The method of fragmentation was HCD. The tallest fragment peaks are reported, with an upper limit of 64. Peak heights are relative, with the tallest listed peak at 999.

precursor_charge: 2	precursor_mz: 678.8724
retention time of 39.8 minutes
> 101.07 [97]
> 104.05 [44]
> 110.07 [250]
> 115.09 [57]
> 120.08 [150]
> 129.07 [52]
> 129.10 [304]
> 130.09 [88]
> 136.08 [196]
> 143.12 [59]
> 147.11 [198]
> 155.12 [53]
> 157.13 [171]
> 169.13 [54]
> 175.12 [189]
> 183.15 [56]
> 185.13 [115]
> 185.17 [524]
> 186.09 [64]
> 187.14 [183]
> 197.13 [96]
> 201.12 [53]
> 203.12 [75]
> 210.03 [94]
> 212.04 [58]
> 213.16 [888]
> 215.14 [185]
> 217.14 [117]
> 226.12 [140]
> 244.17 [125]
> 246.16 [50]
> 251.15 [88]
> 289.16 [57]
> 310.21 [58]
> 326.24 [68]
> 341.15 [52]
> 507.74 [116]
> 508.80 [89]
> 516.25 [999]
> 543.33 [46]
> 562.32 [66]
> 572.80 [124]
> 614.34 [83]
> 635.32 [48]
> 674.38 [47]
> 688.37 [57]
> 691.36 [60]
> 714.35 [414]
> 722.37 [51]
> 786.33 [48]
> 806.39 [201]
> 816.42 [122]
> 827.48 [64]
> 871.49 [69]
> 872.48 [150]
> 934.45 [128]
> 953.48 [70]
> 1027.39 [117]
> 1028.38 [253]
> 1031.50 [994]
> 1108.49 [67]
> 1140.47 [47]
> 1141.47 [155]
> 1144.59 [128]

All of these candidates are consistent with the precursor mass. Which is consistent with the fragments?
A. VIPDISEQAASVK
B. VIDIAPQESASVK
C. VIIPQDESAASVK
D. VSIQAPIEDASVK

(C)
How many b and y ions does each candidate match? 6 for A, 5 for B, 11 for C and 2 for D.

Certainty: 99%
Peak labels:
- 516.25: y10 2+
- 1031.50: y10
- 213.16: b2
- 185.17: a2
- 129.10: y1-H2O
- 806.39: y8
- 147.11: y1
- 226.12: PQ internal
- 934.45: y9
- 1144.59: y11
- 572.80: y11 2+
- 507.74: y10-NH3 2+
- 101.07: immonium Q
- 130.09: y1-NH3
- 326.24: b3
- 562.32: y6
- 691.36: y7
- 341.15: PQD internal